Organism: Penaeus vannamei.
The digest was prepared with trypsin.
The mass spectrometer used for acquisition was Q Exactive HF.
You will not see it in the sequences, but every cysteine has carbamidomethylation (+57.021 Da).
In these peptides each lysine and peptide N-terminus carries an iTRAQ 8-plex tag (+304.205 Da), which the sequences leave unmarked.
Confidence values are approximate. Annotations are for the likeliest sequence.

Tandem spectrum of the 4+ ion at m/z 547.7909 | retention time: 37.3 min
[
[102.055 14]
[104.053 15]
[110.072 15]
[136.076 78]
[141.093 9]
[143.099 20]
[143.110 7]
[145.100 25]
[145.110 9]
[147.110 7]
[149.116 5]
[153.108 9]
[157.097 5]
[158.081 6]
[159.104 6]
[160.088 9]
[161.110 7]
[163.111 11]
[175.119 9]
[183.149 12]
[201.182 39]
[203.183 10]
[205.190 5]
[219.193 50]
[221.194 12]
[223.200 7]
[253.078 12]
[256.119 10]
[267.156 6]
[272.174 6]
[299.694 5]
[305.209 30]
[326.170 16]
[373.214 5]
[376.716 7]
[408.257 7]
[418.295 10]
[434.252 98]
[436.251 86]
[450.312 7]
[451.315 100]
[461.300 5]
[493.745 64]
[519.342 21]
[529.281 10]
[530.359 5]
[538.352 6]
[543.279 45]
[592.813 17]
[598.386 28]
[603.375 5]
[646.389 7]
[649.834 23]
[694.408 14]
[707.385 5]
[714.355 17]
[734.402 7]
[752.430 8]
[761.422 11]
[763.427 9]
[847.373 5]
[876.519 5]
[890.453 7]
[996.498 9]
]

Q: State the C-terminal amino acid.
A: That is lysine (K).

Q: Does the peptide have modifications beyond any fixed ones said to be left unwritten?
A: No, none.

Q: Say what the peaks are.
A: 451.315 (y1) | 598.386 (y2) | 299.694 (y2²⁺) | 434.252 (b1) | 734.402 (b4) | 493.745 (b6²⁺) | 543.279 (b7²⁺) | 592.813 (b8²⁺) | 649.834 (b9²⁺) | 714.355 (b10²⁺) | 102.055 (Imm-E) | 110.072 (Imm-H) | 136.076 (Imm-Y)

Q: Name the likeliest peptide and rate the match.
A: ETQAHDVVNEYFK
Certainty: 99%
Not ruled out: none in contention

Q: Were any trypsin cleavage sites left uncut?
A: None were missed.